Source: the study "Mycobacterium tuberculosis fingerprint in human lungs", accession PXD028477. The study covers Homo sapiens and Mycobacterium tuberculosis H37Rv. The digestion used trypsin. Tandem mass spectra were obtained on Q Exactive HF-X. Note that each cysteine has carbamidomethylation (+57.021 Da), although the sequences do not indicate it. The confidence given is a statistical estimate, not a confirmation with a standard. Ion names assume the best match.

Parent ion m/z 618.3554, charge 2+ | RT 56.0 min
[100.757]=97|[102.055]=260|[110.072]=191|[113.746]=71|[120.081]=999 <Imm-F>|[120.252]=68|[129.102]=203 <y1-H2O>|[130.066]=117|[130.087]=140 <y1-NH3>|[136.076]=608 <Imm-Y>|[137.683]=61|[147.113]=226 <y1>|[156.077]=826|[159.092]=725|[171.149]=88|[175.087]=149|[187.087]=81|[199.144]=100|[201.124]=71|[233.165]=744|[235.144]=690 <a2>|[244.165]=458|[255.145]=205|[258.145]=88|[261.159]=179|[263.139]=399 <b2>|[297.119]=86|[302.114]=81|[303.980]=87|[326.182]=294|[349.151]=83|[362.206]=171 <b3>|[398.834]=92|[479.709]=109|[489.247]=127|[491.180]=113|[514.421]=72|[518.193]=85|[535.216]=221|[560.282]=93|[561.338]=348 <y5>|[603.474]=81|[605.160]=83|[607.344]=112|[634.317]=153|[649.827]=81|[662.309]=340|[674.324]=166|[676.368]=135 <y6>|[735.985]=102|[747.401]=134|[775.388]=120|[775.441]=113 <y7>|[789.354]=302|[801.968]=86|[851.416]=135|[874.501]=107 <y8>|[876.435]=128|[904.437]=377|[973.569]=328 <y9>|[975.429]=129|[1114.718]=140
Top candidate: YVVVVDPVAFK
Confidence: 99%
Modifications: none; Chemical formula: C61H94N12O15; Monoisotopic mass: 1234.6962 Da; Mass error: +0.1 ppm; Backbone bonds with an ion: 6 of 10; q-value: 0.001; Taxon: Mycobacterium tuberculosis; Order not fixed by the main ion series: Y1-V2, P7-F10